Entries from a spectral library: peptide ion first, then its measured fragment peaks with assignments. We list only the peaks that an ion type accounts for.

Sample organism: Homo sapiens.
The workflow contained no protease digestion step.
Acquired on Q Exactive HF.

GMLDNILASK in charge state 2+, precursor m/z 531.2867
129.103 (16) [y1-H2O]
147.113 (3) [y1]
161.075 (23) [a2]
189.070 (16) [b2]
201.124 (5) [int. LD-CO]
229.119 (5) [int. LD]
234.146 (9) [y2]
302.154 (3) [b3]
305.183 (15) [y3]
343.162 (7) [int. LDN]
418.267 (13) [y4]
456.247 (6) [int. LDNI]
627.281 (2) [b6-NH3]
645.395 (23) [y6]
743.397 (10) [y7-NH3]
760.423 (81) [y7]
873.507 (100) [y8]
ID confidence: 99%

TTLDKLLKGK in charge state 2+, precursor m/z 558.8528
129.103 (5) [y1-H2O]
175.108 (2) [a2]
185.093 (1) [b2-H2O]
203.103 (4) [b2]
204.135 (4) [y2]
298.177 (1) [b3-H2O]
332.230 (2) [y3]
431.215 (1) [b4]
445.315 (1) [y4]
672.395 (3) [b6]
686.495 (4) [y6]
785.480 (3) [b7]
801.522 (7) [y7]
896.595 (2) [y8-H2O]
914.606 (17) [y8]
970.596 (2) [b9]
997.643 (1) [y9-H2O]
1015.654 (7) [y9]
1116.702 (100) [prec]
ID confidence: 99%

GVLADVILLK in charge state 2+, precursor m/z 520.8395
129.103 (70) [a2]
147.113 (3) [y1]
157.097 (15) [b2]
157.134 (7) [int. LA-CO]
185.129 (10) [int. LA]
242.187 (3) [a3]
260.198 (5) [y2]
270.182 (12) [b3]
300.156 (3) [int. LAD]
373.282 (9) [y3]
399.225 (7) [int. VLAD]
441.272 (3) [int. DVIL]
486.367 (9) [y4]
585.435 (7) [y5]
700.463 (52) [y6]
771.501 (100) [y7]
884.585 (88) [y8]
ID confidence: 99%

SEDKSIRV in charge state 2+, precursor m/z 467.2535
189.088 (9) [a2]
217.083 (6) [b2]
244.130 (3) [int. DK]
274.189 (1) [y2]
332.110 (2) [b3]
387.273 (2) [y3]
474.305 (17) [y4]
585.375 (1) [y5-NH3]
602.401 (13) [y5]
699.417 (2) [y6-H2O]
700.402 (2) [y6-NH3]
717.428 (39) [y6]
816.424 (5) [b7]
828.461 (7) [y7-H2O]
846.471 (5) [y7]
933.503 (100) [prec]
ID confidence: 99%

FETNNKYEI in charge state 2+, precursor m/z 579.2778
102.055 (9) [Imm-E]
120.081 (69) [Imm-F]
132.102 (27) [y1]
136.076 (100) [Imm-Y]
243.135 (21) [y2-H2O]
249.124 (73) [a2]
277.119 (51) [b2]
458.237 (12) [int. TNNK]
552.306 (9) [y4]
666.348 (13) [y5]
780.391 (14) [y6]
869.417 (15) [a7]
881.439 (95) [y7]
897.413 (25) [b7]
992.471 (9) [y8-H2O]
998.462 (9) [a8]
1009.436 (13) [b8-NH3]
1010.483 (22) [y8]
1026.456 (38) [b8]
ID confidence: 99%